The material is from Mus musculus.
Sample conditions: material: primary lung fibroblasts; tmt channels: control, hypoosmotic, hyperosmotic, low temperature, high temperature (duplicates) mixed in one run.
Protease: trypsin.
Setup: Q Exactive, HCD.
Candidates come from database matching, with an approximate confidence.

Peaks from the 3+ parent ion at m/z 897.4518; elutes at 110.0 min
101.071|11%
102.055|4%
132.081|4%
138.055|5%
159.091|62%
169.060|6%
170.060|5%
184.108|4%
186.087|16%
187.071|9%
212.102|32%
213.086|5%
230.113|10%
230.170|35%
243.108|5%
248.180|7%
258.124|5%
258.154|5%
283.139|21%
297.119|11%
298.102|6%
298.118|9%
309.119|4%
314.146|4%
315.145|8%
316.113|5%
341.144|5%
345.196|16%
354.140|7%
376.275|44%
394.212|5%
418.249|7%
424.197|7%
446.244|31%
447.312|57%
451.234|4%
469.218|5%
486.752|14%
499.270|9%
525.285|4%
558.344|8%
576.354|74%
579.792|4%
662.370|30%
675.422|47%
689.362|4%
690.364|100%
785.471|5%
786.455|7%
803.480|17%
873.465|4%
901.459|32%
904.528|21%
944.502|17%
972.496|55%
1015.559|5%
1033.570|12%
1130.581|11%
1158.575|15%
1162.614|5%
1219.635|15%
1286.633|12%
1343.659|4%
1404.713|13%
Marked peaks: [(101.071, "Imm-Q"), (102.055, "Imm-E"), (159.091, "Imm-W"), (169.060, "GE-H2O internal"), (184.108, "PN-CO internal"), (186.087, "NA internal"), (187.071, "GE internal"), (212.102, "PN internal"), (230.113, "TQ internal"), (230.170, "tag ion"), (243.108, "GQG internal"), (258.124, "AW internal"), (283.139, "PNA internal"), (298.102, "GEE-H2O internal"), (314.146, "QGQ internal"), (315.145, "WQ internal"), (316.113, "GEE internal"), (345.196, "b1"), (376.275, "y1"), (418.249, "a2"), (446.244, "b2"), (447.312, "y2"), (469.218, "PNAW internal"), (525.285, "b3-H2O"), (558.344, "y3-H2O"), (576.354, "y3"), (662.370, "a4"), (675.422, "y4"), (690.364, "b4"), (785.471, "y5-H2O"), (786.455, "y5-NH3"), (803.480, "y5"), (873.465, "a6"), (901.459, "b6"), (904.528, "y6"), (944.502, "a7"), (972.496, "b7"), (1015.559, "y7-H2O"), (1033.570, "y7"), (1130.581, "a8"), (1158.575, "b8"), (1162.614, "y8"), (1219.635, "y9"), (1286.633, "b9"), (1343.659, "b10"), (1404.713, "y11")]
Rank 1: (+229.16)-DTPFPNAWQGQGEETQVEAK(+229.16)
Posterior probability: 0.99
Other candidates: none
Modified residues: a TMT 6/10/11-plex tag on the N-terminus and a TMT 6/10/11-plex tag on K20
Calculated monoisotopic mass: 2689.3390 Da
Intensity explained: 89%
Source protein: Adipocyte enhancer-binding protein 1 (Aebp1, Q640N1)
Position in protein: 196-215
Precursor neutral mass: 2689.334 Da
Order taken from the database: P3-F4, P5-N6